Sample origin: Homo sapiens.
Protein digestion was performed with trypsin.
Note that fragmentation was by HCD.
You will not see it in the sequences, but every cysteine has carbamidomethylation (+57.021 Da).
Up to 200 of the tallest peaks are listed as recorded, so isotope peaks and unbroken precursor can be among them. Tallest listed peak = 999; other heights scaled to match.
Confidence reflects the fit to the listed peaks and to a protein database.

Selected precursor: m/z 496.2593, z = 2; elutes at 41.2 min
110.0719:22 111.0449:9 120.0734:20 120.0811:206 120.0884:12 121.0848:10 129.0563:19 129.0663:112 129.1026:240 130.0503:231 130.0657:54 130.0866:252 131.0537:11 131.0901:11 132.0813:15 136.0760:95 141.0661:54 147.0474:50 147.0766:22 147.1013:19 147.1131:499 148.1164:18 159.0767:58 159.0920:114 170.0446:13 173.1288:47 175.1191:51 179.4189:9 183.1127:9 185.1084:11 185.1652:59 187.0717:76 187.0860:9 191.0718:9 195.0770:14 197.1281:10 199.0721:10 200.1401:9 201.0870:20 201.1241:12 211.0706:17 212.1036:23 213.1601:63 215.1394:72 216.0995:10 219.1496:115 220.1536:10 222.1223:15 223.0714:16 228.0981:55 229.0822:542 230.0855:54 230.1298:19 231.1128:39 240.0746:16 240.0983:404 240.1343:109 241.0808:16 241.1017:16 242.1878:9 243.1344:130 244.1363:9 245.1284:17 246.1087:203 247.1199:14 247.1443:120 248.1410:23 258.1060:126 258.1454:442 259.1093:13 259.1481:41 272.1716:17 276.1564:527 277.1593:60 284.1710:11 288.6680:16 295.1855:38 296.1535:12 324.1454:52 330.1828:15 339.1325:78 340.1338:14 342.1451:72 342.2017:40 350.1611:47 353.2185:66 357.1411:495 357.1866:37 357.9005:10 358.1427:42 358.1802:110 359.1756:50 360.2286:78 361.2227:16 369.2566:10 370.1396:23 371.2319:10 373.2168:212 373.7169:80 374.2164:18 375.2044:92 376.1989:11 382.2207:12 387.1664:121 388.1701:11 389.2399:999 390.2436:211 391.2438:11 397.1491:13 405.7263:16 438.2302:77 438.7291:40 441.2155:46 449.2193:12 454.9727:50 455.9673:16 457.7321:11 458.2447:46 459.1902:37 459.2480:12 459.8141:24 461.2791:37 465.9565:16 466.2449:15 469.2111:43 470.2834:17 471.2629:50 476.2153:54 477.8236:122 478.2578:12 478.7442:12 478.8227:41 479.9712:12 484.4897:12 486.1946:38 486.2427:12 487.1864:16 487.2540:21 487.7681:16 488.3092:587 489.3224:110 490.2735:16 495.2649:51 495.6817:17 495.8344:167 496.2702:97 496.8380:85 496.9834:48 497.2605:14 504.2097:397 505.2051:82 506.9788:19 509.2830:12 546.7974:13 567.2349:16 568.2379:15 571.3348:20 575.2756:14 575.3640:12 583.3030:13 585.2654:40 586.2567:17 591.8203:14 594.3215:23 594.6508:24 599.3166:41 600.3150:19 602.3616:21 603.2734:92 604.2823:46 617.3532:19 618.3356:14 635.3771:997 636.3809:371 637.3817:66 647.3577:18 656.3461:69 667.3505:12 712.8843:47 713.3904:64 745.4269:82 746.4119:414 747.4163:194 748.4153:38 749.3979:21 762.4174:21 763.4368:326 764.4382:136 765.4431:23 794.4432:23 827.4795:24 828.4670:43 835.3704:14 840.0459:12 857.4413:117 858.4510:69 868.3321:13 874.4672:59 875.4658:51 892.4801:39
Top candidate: (ac)-GEQFVLEK [0.99]
Chemical formula: C45H70N10O15
Matched intensity: 65%
Bonds covered: 7 of 7
From protein: Beta-crystallin B3 (CRYBB3, P26998)
Location: 76-83
Organism: Homo sapiens
Residues whose order the peaks leave open: none
Peak identities: imm F at 120.0811; imm F iso1 at 121.0848; y1-H2O at 129.1026; y1-NH3 at 130.0866; y1-NH3 iso1 at 131.0901; y1 at 147.1131; y1 iso1 at 148.1164; int(VL-CO) at 185.1652; a2 at 201.0870; b2-H2O at 211.0706; int(VL) at 213.1601; int(LE-CO) at 215.1394; int(FV-CO) at 219.1496; int(FV-CO) iso1 at 220.1536; b2 at 229.0822; b2 iso1 at 230.0855; int(LE) at 243.1344; int(LE) iso1 at 244.1363; int(FV) at 247.1443; y2-H2O at 258.1454; y2-H2O iso1 at 259.1481; y2 at 276.1564; y2 iso1 at 277.1593; b3-H2O at 339.1325; b3-H2O iso1 at 340.1338; int(VLE) at 342.2017; b3 at 357.1411; b3 iso1 at 358.1427; int(FVL) at 360.2286; y3-H2O at 371.2319; y6-H2O^2 at 373.2168; y6-H2O^2 iso1 at 373.7169; y6-H2O^2 iso2 at 374.2164; int(QFV) at 375.2044; y6^2 at 382.2207; y3 at 389.2399; y3 iso1 at 390.2436; y3 iso2 at 391.2438; y7-NH3^2 at 438.2302; y7-NH3^2 iso1 at 438.7291; a4 at 476.2153; b4-H2O at 486.1946; b4-NH3 at 487.1864; p-H2O^2 at 487.2540; y4 at 488.3092; b4 at 504.2097; b5-H2O at 585.2654; b5-NH3 at 586.2567; b5 at 603.2734; b5 iso1 at 604.2823; y5 at 635.3771; y5 iso1 at 636.3809; y5 iso2 at 637.3817; y6-H2O at 745.4269; y6-NH3 at 746.4119; y6-NH3 iso1 at 747.4163; y6-NH3 iso2 at 748.4153; y6 at 763.4368; y6 iso1 at 764.4382; y6 iso2 at 765.4431; y7-H2O at 874.4672; y7-H2O iso1 at 875.4658; y7 at 892.4801